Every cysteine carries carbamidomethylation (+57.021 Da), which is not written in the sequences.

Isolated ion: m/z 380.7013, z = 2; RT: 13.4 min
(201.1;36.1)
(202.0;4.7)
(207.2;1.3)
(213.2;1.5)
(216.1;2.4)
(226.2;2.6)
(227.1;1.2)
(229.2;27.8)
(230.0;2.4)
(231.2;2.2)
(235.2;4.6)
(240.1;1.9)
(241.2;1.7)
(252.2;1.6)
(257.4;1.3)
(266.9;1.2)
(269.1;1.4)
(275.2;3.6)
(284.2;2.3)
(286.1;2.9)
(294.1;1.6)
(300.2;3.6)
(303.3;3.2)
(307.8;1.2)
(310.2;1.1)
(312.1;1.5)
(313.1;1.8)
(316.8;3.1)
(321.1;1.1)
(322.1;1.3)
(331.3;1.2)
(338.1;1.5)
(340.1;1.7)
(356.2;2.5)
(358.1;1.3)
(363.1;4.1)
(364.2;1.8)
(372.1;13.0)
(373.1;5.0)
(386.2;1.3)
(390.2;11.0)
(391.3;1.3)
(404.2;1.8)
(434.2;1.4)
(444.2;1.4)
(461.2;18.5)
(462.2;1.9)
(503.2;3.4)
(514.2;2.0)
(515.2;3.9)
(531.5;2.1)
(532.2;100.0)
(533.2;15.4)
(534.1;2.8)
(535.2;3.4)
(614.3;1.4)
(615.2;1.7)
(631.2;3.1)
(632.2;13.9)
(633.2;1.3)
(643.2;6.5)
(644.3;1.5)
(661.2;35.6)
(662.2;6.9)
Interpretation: VEAASQR
P(correct): 0.98
Modified residues: none
Theoretical neutral mass: 759.3875 Da
Explained intensity: 69%
Backbone bonds with an ion: 5 of 6
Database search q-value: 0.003
Fragment matches:
ion	m/z
y2	303.3
y3	390.2
y4	461.2
y5	532.2
y6	661.2
b2	229.2
b3	300.2
y2-NH3	286.1
y5-NH3	515.2
y6-H2O	643.2
a2	201.1
y3 isotope	391.3
y4 isotope	462.2
y5 isotope	533.2
y6-H2O isotope	644.3
y6 isotope	662.2

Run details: This one is from Bacillus subtilis subsp. subtilis NCIB 3610 = ATCC 6051 = DSM 10. Digestion was done with trypsin. Fragment ions were generated by HCD. Low-resolution MS/MS; allow 0.5 m/z on fragment masses.